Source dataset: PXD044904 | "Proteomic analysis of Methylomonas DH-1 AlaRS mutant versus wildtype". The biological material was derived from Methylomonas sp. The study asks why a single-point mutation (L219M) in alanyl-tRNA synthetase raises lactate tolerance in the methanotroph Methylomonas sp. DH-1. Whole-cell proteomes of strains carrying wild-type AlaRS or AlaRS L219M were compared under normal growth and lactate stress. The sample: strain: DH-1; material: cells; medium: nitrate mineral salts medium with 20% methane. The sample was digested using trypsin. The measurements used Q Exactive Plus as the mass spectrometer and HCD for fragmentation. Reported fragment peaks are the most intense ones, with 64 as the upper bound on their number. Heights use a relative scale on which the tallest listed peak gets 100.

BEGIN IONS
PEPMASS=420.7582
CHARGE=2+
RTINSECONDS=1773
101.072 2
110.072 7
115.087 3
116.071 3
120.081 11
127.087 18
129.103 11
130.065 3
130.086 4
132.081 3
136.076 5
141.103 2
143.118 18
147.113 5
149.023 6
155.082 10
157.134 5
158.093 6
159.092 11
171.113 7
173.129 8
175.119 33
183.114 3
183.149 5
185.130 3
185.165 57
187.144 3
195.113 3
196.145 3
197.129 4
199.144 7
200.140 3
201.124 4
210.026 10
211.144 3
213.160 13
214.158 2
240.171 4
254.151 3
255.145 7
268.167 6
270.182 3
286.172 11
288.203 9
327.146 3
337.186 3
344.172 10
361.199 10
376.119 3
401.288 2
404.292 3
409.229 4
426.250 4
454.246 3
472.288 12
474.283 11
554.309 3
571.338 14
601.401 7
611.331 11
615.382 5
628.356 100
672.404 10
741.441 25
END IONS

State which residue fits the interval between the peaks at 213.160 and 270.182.
For a gap of 57.022, the match is glycine (G), with residue mass 57.021.

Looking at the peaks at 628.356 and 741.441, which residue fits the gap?
The gap comes to 113.085. The residue that fits is leucine or isoleucine (L/I), residue mass 113.084.

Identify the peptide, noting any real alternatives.
VLGPLWR, probability 99%

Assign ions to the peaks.
y5 (628.356) | a2 (185.165) | y1 (175.119) | y6 (741.441) | int LG-28 (143.118) | int GP-28 (127.087) | y4 (571.338) | b2 (213.160) | y3 (474.283) | y4^2 (286.172) | y5-17 (611.331) | imm. W (159.092) | y2-17 (344.172) | y2 (361.199) | int GP (155.082) | int LG (171.113) | int LGP (268.167) | y1-17 (158.093) | int PL-28 (183.149) | b3 (270.182) | int PL (211.144) | y4-17 (554.309) | int GPLW (454.246)

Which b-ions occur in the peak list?
b2 and b3.